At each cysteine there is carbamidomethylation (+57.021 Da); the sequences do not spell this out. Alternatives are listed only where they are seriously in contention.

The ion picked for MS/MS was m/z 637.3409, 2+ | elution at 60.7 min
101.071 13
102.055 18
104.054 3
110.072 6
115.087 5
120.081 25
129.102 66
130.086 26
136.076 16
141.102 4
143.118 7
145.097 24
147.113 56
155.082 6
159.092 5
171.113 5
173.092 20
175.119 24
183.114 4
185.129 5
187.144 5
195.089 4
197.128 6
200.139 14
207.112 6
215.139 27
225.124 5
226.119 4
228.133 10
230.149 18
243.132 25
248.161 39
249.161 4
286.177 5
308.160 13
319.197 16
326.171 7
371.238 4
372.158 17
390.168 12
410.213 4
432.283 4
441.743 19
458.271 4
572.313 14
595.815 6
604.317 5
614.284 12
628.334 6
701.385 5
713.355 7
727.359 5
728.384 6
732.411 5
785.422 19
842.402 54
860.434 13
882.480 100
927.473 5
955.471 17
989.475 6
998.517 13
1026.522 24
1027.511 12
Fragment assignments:
| m/z | ion |
|---|---|
| 147.11 | y1 +K |
| 248.16 | y2 +T |
| 319.20 | y3 +A |
| 432.28 | y4 +L |
| 614.28 | b6 |
| 713.36 | b7 +V |
| 842.40 | b8 +E |
| 955.47 | b9 +L |
| 1026.52 | b10 +A |
| 129.10 | y1-H2O |
| 130.09 | y1-NH3 |
| 230.15 | y2-H2O |
| 628.33 | parent-H2O(2+) |
| 286.18 | int(LAT) |
| 102.06 | Imm-E |
Rank 1: GGVRDEVELATK [almost certain]
Modified residues: none | Calculated monoisotopic mass: 1272.6674 Da | Precursor mass error: -0.1 ppm | Matched intensity: 39% | Backbone bonds with an ion: 6 of 11 | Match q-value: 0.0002 | Source protein: NADP-dependent oxidoreductase domain-containing protein (LOC100807798, I1KWT3) | Species: Glycine max | Order not fixed by the main ion series: G1-E6
Another precursor seems to contribute: ELM(ox)PGGVNSPVR, 2+, precursor 636.32. Ions: y1 175.12, b2 243.13, y3 371.24, b3 390.17, y4 458.27, y5 572.31, y8 785.42, y9 882.48

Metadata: The sample was obtained from Glycine max. Proteins were subjected to digestion with trypsin. Instrument of acquisition: Q Exactive HF.